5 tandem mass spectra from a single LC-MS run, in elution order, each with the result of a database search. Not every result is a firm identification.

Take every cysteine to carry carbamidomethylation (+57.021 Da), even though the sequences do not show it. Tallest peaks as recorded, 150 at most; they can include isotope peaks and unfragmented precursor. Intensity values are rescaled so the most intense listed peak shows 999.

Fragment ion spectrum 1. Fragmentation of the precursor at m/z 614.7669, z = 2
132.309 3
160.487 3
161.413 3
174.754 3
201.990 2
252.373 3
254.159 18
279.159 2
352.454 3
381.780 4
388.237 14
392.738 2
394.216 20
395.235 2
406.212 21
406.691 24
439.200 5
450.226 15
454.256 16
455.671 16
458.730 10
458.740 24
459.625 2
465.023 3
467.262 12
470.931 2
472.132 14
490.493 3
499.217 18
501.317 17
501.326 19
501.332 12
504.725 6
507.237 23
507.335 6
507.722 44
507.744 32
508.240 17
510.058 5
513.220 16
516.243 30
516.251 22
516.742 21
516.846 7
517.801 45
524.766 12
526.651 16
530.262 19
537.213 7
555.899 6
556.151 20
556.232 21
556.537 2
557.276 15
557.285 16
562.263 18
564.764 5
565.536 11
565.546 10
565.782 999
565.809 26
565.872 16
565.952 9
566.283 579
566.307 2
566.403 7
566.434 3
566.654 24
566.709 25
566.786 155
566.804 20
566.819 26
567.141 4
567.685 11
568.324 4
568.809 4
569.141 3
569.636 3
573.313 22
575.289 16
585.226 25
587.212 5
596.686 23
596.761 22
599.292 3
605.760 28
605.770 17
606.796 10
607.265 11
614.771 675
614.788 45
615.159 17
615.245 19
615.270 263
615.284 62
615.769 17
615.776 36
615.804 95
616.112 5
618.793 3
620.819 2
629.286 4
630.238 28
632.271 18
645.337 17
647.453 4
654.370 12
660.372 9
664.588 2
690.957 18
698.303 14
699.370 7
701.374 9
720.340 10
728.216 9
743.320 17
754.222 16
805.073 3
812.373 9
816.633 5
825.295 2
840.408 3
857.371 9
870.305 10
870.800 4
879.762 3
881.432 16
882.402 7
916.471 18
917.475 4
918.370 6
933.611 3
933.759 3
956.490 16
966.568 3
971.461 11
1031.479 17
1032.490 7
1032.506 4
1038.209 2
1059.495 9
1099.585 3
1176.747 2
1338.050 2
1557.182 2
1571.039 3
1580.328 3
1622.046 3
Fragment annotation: 388.24 -> y3, 406.69 -> y7++, 458.73 -> y9-H3PO4++, 499.22 -> y9-NH3++, 501.33 -> y4, 507.72 -> y9++, 516.24 -> y10-H3PO4++, 516.74 -> y10-H3PO4++ isotope, 556.23 -> y10-H2O++, 565.78 -> p-H3PO4++, 605.76 -> p-H2O++, 614.77 -> p++, 630.24 -> b7-H3PO4, 728.22 -> b7, 743.32 -> b8-H3PO4, 812.37 -> y7, 916.47 -> y9-H3PO4, 917.48 -> y9-H3PO4 isotope, 1031.48 -> y10-H3PO4, 1032.49 -> y10-H3PO4 isotope
Proposed sequence: VDDSSGS[Phospho]IGRR
Posterior probability: 0.70
Also possible: VDDSS[Phospho]GSIGRR (0.25)
The peaks do not settle the modification site.

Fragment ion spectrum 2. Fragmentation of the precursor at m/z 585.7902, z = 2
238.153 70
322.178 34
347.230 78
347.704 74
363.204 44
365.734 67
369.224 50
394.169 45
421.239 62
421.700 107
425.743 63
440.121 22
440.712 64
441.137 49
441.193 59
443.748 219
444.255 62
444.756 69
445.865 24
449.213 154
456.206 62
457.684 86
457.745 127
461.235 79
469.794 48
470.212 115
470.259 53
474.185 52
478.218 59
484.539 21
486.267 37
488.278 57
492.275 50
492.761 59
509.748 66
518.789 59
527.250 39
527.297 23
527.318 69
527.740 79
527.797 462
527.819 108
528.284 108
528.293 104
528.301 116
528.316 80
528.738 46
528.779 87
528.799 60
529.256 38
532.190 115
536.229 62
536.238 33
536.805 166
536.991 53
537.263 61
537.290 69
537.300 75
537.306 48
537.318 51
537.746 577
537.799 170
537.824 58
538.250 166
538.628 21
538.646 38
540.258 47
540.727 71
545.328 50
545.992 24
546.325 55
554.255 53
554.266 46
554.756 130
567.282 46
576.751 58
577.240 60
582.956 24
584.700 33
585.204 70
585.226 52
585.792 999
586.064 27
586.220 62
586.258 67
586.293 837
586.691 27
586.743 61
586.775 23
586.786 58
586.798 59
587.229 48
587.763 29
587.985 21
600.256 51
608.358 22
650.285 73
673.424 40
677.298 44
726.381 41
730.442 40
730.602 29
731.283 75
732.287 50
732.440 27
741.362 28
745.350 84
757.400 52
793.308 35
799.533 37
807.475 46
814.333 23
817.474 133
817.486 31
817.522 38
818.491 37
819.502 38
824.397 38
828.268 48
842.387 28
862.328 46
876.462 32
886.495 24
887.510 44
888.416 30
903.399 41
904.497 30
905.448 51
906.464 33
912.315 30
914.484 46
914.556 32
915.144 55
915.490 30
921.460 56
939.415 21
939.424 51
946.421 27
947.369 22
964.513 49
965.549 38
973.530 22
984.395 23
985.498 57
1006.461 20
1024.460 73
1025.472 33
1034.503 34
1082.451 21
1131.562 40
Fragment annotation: 347.23 -> y3, 441.14 -> b4, 443.75 -> y9-H3PO4++, 527.25 -> y10-H2O++, 527.32 -> y5-H2O, 527.74 -> y10-NH3++, 528.28 -> b6-H3PO4, 536.81 -> p-H3PO4++, 545.33 -> y5, 585.79 -> p++, 673.42 -> y6, 726.38 -> b8-H3PO4, 730.44 -> y7, 817.47 -> y8, 886.50 -> y9-H3PO4, 973.53 -> y10-H3PO4, 1006.46 -> b10-H2O, 1024.46 -> b10, 1025.47 -> b10 isotope
Proposed sequence: VSS[Phospho]SGKPTSLK
Posterior probability: 0.80
Also possible: VS[Phospho]SSGKPTSLK (0.15)
The peaks do not settle the modification site.

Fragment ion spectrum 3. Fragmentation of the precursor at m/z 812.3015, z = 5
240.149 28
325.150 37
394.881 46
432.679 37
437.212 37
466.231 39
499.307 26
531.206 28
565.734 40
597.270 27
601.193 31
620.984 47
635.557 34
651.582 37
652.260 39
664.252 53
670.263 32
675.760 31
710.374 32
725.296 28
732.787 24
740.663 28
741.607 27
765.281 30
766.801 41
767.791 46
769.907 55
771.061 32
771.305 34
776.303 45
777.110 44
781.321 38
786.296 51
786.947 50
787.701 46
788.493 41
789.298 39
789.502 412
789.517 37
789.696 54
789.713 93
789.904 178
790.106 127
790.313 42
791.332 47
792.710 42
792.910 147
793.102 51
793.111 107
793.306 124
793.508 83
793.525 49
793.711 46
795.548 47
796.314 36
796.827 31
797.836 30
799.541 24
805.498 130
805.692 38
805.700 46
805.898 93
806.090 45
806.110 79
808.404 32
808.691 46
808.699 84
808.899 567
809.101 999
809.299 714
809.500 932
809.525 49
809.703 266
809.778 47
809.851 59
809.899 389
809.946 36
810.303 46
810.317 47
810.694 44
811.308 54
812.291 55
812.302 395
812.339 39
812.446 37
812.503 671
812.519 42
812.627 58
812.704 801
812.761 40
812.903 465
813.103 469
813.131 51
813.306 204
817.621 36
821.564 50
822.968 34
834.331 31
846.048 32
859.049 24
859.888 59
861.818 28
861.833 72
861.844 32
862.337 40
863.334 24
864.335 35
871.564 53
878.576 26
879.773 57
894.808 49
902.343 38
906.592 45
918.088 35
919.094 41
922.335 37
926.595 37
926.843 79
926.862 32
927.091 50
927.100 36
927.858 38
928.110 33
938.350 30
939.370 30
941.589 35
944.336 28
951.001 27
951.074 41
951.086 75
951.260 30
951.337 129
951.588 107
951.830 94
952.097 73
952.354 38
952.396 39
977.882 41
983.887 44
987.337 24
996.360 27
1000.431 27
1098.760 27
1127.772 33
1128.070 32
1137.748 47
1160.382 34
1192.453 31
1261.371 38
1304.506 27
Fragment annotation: 466.23 -> b4-NH3, 531.21 -> y13+++, 651.58 -> y16+++, 664.25 -> b16+++, 765.28 -> b6, 776.30 -> y6, 792.71 -> p-H3PO4^5, 792.91 -> p-H3PO4^5 isotope, 793.11 -> p-H3PO4^5 2nd isotope, 793.31 -> p-H3PO4^5 3rd isotope, 796.31 -> y13++, 808.70 -> p-H2O^5, 808.90 -> p-NH3^5, 809.10 -> p-NH3^5 isotope, 809.30 -> p-NH3^5 2nd isotope, 809.50 -> p-NH3^5 3rd isotope, 812.30 -> p^5, 812.50 -> p^5 isotope, 812.70 -> p^5 2nd isotope, 812.90 -> p^5 3rd isotope, 822.97 -> b20+++, 861.83 -> y14++, 862.34 -> y14++ isotope, 922.34 -> b15-H2O++, 987.34 -> b16-NH3++, 1304.51 -> y22-NH3++
Proposed sequence: QKPES[Phospho]DDDS[Phospho]DRENKGEDTEMQNDSFHSDSHM[Oxidation]DR
Posterior probability: 0.20
Also possible: QKPES[Phospho]DDDSDRENKGEDT[Phospho]EMQNDSFHSDSHM[Oxidation]DR (0.15); QKPES[Phospho]DDDSDRENKGEDTEMQNDSFHS[Phospho]DSHM[Oxidation]DR (0.10); another sequence or form (0.55)
The peaks do not settle the modification site.

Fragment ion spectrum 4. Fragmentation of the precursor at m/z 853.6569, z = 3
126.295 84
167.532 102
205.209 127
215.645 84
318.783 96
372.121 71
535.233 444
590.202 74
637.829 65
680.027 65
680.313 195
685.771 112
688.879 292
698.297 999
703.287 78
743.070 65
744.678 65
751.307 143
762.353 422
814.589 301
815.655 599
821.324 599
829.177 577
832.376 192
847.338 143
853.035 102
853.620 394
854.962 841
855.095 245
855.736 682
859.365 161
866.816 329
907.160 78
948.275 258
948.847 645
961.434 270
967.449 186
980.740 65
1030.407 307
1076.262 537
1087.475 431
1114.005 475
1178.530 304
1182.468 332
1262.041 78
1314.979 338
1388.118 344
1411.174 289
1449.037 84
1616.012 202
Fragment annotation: 535.23 -> y5, 698.30 -> y6, 832.38 -> b7, 866.82 -> b15++, 961.43 -> b8
Proposed sequence: KETWDTAEEDSGTDS[Phospho]EYDESGK
Posterior probability: 0.30
Also possible: KETWDTAEEDSGT[Phospho]DSEYDESGK (0.15); KETWDTAEEDS[Phospho]GTDSEYDESGK (0.10); another sequence or form (0.45)
The peaks do not settle the modification site.

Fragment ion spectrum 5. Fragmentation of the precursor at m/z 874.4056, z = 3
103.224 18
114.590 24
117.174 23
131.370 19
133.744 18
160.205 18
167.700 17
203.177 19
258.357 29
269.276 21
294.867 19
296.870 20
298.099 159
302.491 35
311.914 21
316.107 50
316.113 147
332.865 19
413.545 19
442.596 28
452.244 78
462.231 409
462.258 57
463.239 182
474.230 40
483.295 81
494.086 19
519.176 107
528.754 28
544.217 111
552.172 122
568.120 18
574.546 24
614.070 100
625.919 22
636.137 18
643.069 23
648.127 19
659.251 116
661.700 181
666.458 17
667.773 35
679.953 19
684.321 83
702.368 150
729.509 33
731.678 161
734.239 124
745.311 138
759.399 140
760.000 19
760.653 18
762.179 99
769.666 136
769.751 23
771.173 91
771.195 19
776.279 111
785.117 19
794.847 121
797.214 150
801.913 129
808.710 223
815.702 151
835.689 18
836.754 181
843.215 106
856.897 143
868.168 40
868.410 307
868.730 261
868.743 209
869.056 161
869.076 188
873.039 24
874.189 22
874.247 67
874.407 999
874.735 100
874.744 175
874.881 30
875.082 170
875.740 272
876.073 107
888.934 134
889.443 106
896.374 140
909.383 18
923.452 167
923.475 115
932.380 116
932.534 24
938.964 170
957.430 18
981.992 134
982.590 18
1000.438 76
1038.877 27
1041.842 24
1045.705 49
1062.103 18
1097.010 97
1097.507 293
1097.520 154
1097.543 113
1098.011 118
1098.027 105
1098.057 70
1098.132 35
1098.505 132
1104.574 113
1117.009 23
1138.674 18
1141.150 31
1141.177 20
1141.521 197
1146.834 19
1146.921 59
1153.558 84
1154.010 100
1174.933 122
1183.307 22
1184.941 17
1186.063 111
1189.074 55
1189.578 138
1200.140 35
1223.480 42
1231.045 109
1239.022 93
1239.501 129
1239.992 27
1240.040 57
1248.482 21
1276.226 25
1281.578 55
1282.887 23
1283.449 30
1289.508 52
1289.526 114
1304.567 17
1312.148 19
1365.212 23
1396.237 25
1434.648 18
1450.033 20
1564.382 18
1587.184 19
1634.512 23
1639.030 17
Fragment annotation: 298.10 -> b3-H2O, 316.11 -> b3, 544.22 -> b5, 659.25 -> b6, 801.91 -> y15++, 868.41 -> p-H2O+++, 868.73 -> p-NH3+++, 868.74 -> p-H2O+++ isotope, 869.08 -> p-H2O+++ 2nd isotope, 874.41 -> p+++, 874.74 -> p+++ isotope, 874.74 -> p+++ isotope, 875.08 -> p+++ 2nd isotope, 888.93 -> y17++, 889.44 -> y17++ isotope, 932.38 -> b9, 981.99 -> y19++, 1097.01 -> y21++, 1097.52 -> y21++ isotope, 1098.03 -> y21++ 2nd isotope, 1104.57 -> y22-H3PO4++, 1153.56 -> y22++, 1189.07 -> y23++, 1189.58 -> y23++ isotope
Proposed sequence: EDALDDSVSSSSVHAS[Phospho]PLASSPVRK
Posterior probability: 0.35
Also possible: EDALDDSVSSSSVHASPLASS[Phospho]PVRK (0.30); EDALDDSVSSSSVHASPLAS[Phospho]SPVRK (0.15); another sequence or form (0.20)
The peaks do not settle the modification site.

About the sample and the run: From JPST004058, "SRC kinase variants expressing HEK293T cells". Sample from Homo sapiens. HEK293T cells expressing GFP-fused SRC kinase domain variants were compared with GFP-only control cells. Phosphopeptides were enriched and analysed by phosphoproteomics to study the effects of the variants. The sample: strain: HEK293T; material: cell lysate; extract: TiO2 phosphopeptide enrichment. Digest: trypsin.